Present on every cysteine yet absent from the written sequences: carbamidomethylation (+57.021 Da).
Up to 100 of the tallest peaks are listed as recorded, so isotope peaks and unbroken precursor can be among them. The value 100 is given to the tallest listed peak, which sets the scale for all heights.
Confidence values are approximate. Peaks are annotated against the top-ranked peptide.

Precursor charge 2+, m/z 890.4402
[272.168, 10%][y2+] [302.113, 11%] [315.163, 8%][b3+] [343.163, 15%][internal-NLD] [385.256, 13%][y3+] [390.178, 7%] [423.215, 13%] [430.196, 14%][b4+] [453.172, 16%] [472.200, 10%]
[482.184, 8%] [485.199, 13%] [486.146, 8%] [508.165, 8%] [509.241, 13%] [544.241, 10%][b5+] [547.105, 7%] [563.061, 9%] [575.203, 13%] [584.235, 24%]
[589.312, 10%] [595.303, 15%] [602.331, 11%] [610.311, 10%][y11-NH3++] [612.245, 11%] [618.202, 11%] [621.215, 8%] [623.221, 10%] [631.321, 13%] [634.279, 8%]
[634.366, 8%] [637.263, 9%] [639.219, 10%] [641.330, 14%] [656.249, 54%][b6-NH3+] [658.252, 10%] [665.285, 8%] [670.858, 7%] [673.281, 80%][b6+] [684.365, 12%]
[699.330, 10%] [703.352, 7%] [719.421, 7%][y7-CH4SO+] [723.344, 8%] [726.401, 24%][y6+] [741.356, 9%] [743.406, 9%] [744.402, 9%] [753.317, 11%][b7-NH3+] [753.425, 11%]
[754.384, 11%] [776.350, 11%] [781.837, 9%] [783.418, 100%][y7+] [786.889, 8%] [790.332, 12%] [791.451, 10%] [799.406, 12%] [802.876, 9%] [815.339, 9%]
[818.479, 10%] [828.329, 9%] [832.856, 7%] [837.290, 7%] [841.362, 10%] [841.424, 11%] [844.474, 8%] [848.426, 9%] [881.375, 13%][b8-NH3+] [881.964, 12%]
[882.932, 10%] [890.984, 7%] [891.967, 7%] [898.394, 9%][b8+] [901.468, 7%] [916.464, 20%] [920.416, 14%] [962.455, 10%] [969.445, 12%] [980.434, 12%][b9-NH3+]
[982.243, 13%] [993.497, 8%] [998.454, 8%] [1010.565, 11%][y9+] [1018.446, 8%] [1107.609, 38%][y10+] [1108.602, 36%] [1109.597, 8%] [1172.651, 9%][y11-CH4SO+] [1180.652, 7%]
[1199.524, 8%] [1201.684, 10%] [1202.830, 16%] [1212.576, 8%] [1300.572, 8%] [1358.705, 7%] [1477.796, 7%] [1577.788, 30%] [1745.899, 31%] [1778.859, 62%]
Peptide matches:
1. SNLDNEPQVGPM[+15.9949]PLPR | 99%
Modified residues: oxidation on M12 | Formula: C75H122N22O26S | Calculated monoisotopic mass: 1778.8621 Da | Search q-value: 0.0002 | Observed mass: 1778.866 Da | Residues the ladder does not order: S1-L3, P11-P13, P15-R16

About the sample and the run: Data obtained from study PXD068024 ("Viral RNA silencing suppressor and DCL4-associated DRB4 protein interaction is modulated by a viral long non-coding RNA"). Material from Nicotiana benthamiana was analysed. Recorded for this sample: material: leaf; treatment: TurboID-EYFP-p14 (bait); extract: streptavidin enrichment of biotinylated proteins; dose: 200 µM biotin; time: 40 h post-infiltration plus 6 h biotin; method: timsTOF Pro 2, DDA. Cleaved with trypsin.